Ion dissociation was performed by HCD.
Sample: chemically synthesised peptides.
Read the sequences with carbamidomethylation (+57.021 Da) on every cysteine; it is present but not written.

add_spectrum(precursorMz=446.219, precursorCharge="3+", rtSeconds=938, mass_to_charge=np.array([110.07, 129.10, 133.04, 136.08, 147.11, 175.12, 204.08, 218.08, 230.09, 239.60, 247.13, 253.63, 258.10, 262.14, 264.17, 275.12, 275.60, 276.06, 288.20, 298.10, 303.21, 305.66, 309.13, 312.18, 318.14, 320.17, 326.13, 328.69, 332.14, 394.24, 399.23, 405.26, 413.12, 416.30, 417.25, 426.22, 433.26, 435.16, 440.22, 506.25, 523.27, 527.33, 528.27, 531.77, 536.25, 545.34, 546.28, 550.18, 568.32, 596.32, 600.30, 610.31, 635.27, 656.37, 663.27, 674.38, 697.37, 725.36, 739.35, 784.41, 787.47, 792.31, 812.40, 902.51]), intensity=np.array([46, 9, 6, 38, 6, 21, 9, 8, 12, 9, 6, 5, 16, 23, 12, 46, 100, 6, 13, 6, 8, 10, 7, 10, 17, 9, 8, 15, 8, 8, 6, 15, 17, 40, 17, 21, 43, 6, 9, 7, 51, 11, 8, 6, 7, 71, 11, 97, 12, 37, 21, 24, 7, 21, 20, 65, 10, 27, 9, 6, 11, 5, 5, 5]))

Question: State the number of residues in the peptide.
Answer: The peptide has 10 residues.

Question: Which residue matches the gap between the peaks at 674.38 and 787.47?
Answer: Delta = 113.09; match: leucine or isoleucine (L/I) (residue mass 113.08).

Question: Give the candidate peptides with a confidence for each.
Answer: {"HHCDLEELRK": "firm"}

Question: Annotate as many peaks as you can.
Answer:
147.11  y1
303.21  y2
416.30  y3
545.34  y4
674.38  y5
787.47  y6
394.24  y6^2
531.77  y8^2
600.30  y9^2
275.12  b2
435.16  b3
218.08  b3^2
550.18  b4
275.60  b4^2
663.27  b5
332.14  b5^2
792.31  b6
129.10  y1-18
527.33  y4-18
264.17  y4-18^2
656.37  y5-18
328.69  y5-18^2
247.13  a2
635.27  a5
440.22  parent-18^3
276.06  internal CD
298.10  internal HC
413.12  internal HCD
110.07  imm(H)
133.04  imm(C(cam))
Looks chimeric with: RYIYESPNHR, 3+, precursor 445.56. Ions: y1 175.12, y2 312.18, b2 320.17, y3 426.22, b3 433.26, y4 523.27, b4 596.32, y5 610.31, b5 725.36, y6 739.35, b6 812.40